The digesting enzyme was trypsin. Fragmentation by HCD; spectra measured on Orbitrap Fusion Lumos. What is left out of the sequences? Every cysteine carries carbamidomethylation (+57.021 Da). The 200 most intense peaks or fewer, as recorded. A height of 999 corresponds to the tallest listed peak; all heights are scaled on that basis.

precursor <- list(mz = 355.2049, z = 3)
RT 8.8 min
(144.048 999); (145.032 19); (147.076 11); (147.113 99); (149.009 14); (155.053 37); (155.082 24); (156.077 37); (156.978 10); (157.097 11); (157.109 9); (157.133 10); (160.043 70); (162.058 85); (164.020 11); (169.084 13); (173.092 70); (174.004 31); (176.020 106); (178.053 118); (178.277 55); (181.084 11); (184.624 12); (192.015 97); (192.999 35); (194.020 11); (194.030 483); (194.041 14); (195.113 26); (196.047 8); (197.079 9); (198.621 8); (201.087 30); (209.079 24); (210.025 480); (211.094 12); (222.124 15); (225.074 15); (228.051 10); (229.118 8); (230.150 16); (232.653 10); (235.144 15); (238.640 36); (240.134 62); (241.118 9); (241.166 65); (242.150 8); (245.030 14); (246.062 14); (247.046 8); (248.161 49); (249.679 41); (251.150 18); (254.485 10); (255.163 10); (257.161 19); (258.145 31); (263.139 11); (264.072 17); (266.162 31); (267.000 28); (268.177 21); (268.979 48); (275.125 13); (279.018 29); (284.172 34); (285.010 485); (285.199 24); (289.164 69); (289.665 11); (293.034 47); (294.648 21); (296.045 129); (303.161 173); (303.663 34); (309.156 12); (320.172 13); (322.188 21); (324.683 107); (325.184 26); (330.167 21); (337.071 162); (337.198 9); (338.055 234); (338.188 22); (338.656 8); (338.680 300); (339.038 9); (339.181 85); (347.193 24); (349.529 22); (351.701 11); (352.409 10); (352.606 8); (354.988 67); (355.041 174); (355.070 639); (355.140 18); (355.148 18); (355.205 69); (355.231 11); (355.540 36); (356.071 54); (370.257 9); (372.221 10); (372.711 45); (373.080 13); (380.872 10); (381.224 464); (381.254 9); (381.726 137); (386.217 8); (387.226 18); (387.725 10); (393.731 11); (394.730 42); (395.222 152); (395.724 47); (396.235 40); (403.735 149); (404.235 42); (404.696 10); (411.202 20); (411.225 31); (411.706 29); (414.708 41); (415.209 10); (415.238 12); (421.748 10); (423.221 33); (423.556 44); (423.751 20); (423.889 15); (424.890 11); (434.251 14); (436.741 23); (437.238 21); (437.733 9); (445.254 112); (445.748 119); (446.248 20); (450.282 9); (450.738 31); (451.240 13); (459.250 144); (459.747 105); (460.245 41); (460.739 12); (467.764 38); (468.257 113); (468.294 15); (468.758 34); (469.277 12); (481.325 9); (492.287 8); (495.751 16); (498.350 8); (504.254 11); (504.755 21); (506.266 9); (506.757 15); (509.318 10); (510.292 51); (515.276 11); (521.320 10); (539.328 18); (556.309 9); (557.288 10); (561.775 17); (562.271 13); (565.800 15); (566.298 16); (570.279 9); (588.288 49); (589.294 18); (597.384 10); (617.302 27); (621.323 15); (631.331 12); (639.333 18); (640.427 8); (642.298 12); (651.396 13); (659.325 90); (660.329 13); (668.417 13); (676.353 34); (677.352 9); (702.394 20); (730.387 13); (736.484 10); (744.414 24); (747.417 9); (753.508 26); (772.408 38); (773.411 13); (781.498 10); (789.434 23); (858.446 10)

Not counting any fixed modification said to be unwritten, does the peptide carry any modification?
No, none to report.

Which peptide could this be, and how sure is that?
{"RYREAIQK": "fairly confident"}

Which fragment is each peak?
338.680 = b5++, 303.161 = b4++, 395.222 = b6++, 459.250 = b7++, 147.113 = y1+, 659.325 = b5-NH3+, 339.181 = b5++ iso1, 355.205 = precursor+++, 588.288 = b4-NH3+, 395.724 = b6++ iso1, 772.408 = b6-NH3+, 355.540 = precursor+++ iso1, 238.640 = b3++, 303.663 = b4++ iso1, 676.353 = b5+, 258.145 = y2-NH3+, 450.738 = b7-NH3++, 789.434 = b6+, 349.529 = precursor-NH3+++, 294.648 = b4-NH3++, 330.167 = b5-NH3++, 257.161 = y2-H2O+, 589.294 = b4-NH3+ iso1, 230.150 = y4++, 451.240 = b7-NH3++ iso1, 660.329 = b5-NH3+ iso1, 773.411 = b6-NH3+ iso1, 320.172 = b2+, 677.352 = b5+ iso1, 386.217 = b6-H2O++

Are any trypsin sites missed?
Yes, 2; the enzyme did not cut after R1 and R3.